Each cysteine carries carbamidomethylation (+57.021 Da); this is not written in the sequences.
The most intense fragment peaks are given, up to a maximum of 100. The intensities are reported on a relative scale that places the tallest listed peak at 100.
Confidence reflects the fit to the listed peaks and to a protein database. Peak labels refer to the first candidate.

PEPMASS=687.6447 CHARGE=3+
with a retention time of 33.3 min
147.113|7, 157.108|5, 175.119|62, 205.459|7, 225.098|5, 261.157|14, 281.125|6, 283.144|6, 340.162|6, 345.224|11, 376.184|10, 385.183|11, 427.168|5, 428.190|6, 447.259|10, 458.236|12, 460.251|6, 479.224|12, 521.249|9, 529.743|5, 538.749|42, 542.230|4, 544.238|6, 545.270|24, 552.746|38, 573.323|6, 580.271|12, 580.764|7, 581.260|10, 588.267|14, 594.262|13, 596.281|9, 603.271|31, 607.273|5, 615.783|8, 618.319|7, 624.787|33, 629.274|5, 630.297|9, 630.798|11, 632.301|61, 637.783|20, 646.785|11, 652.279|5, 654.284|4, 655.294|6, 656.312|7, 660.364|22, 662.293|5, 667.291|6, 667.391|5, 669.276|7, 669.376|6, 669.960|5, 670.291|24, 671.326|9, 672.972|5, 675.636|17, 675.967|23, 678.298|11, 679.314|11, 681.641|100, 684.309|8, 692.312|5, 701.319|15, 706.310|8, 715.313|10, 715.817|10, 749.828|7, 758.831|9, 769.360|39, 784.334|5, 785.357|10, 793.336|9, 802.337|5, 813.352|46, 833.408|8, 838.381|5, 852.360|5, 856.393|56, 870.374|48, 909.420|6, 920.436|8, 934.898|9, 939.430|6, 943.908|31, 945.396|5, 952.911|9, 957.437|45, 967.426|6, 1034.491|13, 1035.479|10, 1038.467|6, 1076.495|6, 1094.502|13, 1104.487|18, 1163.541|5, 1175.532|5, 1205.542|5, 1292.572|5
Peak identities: 175.119 -> y1 +R | 458.236 -> y4 +PAD | 545.270 -> y5 +S | 632.301 -> y6 +S | 769.360 -> y7 +H | 385.183 -> y7^2+ | 856.393 -> y8 +S | 957.437 -> y9 +T | 479.224 -> y9^2+ | 1094.502 -> y10 +H | 596.281 -> y11^2+ +P | 624.787 -> y12^2+ +G | 952.911 -> y17^2+ | 521.249 -> b4 | 684.309 -> b5 +Y | 813.352 -> b6 +E | 870.374 -> b7 +G | 967.426 -> b8 +P | 1104.487 -> b9 +H | 552.746 -> b9^2+ | 1205.542 -> b10 +T | 603.271 -> b10^2+ | 1292.572 -> b11 +S | 646.785 -> b11^2+ | 715.313 -> b12^2+ +H | 758.831 -> b13^2+ +S | 943.908 -> b17^2+ | 157.108 -> y1-H2O | 838.381 -> y8-H2O | 939.430 -> y9-H2O | 1076.495 -> y10-H2O | 538.749 -> y10-H2O^2+ | 615.783 -> y12-H2O^2+ | 667.291 -> b5-NH3 | 544.238 -> b9-NH3^2+ | 594.262 -> b10-H2O^2+ | 637.783 -> b11-H2O^2+ | 706.310 -> b12-H2O^2+ | 749.828 -> b13-H2O^2+ | 793.336 -> b14-H2O^2+ | 934.898 -> b17-H2O^2+ | 656.312 -> a5 | 785.357 -> a6 | 681.641 -> p-H2O^3+ | 225.098 -> int. SH | 715.817 -> b12^2+ 13C
Peptide candidates:
- RSNYYEGPHTSHSSPADR (99%)
Modified residues: none; Theoretical neutral mass: 2059.9096 Da; Precursor error: +1.3 ppm; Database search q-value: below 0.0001; Neutral mass: 2059.912 Da; Order taken from the database: S2-Y4, P15-D17

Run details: This one is from Homo sapiens. The study examines how H3.3K27M oncohistones drive CREB5/ID1 expression to sustain stem-like states in diffuse intrinsic pontine glioma (DIPG) cells, and how CREB5 works with the chromatin remodeler BRG1. This dataset is an anti-Flag immunoprecipitation mass spectrometry experiment in DIPG cells, comparing a Flag-tagged bait with an empty vector control. Conditions of this sample: material: cells; extract: anti-Flag immunoprecipitation. Digestion enzyme: trypsin. Instrument: Q Exactive HF; fragmentation: HCD.